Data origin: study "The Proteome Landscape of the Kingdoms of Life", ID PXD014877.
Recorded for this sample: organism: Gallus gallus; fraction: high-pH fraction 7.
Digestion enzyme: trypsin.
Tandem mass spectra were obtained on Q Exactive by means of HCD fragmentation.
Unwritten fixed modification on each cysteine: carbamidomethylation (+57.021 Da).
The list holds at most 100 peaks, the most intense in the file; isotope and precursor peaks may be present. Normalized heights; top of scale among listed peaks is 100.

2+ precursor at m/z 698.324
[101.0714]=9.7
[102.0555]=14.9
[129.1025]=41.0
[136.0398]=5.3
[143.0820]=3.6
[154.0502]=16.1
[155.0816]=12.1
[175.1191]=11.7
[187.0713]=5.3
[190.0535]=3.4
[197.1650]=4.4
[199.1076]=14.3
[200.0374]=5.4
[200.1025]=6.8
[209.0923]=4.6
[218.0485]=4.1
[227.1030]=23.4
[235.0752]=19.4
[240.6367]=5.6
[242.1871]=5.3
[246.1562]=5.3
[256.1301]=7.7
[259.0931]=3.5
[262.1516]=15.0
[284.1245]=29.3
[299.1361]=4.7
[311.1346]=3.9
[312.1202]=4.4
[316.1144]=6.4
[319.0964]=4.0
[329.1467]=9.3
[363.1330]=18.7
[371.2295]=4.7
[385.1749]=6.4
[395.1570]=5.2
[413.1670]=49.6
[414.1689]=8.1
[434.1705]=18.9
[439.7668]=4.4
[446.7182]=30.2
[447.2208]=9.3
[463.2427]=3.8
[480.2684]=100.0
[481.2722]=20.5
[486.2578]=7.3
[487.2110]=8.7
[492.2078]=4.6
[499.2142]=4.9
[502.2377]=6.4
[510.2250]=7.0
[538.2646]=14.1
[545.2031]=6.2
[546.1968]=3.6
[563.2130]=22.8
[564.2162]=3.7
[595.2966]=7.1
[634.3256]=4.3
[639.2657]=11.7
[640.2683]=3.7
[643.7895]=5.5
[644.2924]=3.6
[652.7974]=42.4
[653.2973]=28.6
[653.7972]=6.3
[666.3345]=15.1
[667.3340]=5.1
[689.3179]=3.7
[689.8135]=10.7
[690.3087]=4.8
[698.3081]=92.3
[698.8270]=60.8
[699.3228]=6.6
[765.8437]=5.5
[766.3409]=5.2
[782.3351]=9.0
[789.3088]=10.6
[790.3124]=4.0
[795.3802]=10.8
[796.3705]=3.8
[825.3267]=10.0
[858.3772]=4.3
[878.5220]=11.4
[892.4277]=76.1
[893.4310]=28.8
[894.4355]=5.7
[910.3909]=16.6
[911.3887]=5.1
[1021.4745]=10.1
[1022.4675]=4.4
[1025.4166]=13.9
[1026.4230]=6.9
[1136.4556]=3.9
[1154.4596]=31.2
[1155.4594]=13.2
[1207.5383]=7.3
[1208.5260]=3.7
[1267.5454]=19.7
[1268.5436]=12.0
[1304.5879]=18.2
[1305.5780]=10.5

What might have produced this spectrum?
KLEDQEDFESR (99%)

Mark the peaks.
y1 +R	175.1191
y2 +S	262.1516
y4 +FE	538.2646
y6 +ED	782.3351
y7 +Q	910.3909
y8 +D	1025.4166
y9 +E	1154.4596
y10 +L	1267.5454
b2 +KL	242.1871
b3 +E	371.2295
b4 +D	486.2578
b7 +QED	858.3772
y9-H2O	1136.4556
precursor-H2O++	689.3179
precursor-NH3++	689.8135
imm Q	101.0714
imm E	102.0555
y7 13C	911.3887
y8 13C	1026.4230
y9 13C	1155.4594
y10 13C	1268.5436

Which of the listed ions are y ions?
y1, y2, y4, y6, y7, y8, y9 and y10.

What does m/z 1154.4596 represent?
Ion y9 is the peak at m/z 1154.4596: the last 9 residues (EDQEDFESR), charge 1+.

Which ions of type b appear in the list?
b2, b3, b4 and b7.